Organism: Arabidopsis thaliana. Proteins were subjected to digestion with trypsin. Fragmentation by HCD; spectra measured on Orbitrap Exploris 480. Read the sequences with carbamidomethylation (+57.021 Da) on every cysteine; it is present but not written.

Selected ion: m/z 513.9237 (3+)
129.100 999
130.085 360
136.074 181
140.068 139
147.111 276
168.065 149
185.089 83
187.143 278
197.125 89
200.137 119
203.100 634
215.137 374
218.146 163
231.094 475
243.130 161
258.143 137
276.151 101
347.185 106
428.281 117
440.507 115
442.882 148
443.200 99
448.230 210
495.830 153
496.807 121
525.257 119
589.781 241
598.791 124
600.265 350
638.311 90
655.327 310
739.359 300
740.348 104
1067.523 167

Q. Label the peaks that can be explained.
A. 147.111: y_1, 218.146: y_2, 638.311: y_5, 739.359: y_6, 1067.523: y_9, 598.791: y_10++, 655.327: y_11++, 231.094: b_2, 129.100: y_1-H2O, 130.085: y_1-NH3, 200.137: y_2-H2O, 525.257: y_9-H2O++, 589.781: y_10-H2O++, 443.200: b_8-NH3++, 203.100: a_2, 215.137: EL-CO internal, 243.130: EL internal, 136.074: immonium Y

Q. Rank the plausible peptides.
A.
1) TELEEAKTQEYAK	secure, 99%

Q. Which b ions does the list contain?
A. b2.

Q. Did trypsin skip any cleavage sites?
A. The peptide has 1, after K7.